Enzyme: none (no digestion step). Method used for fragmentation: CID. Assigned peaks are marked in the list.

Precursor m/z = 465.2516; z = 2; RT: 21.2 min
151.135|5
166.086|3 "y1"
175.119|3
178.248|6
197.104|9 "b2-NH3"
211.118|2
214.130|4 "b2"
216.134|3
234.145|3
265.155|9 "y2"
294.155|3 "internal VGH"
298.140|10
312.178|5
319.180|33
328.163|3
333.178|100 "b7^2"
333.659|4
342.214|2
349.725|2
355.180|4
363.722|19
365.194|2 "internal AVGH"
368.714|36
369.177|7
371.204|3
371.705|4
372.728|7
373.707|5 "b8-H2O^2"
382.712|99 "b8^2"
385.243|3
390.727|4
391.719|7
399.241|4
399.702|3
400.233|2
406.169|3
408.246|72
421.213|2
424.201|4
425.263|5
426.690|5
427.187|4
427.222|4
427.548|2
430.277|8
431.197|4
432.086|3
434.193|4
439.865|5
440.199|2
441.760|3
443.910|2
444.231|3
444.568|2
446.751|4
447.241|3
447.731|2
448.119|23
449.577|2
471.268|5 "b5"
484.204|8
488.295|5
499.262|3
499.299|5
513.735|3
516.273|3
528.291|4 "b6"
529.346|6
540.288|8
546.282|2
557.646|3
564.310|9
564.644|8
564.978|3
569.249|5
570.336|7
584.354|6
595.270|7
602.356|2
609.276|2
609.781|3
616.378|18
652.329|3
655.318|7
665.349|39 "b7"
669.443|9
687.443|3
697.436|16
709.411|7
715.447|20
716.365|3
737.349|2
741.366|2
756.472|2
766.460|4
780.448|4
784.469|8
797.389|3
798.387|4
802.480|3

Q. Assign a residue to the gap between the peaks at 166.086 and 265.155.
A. That is a gap of 99.069, so it matches valine (V) (residue mass 99.068).

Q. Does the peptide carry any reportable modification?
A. None.

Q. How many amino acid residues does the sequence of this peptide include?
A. 9 residues in total.

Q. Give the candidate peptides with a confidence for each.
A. {"GRSAVGHVF": "high"}
Likely also present: SRLIGGISK, 2+, precursor 465.79. Ions: 234.145 y2, 584.354 b6, 687.443 y7, 697.436 b7, 784.469 b8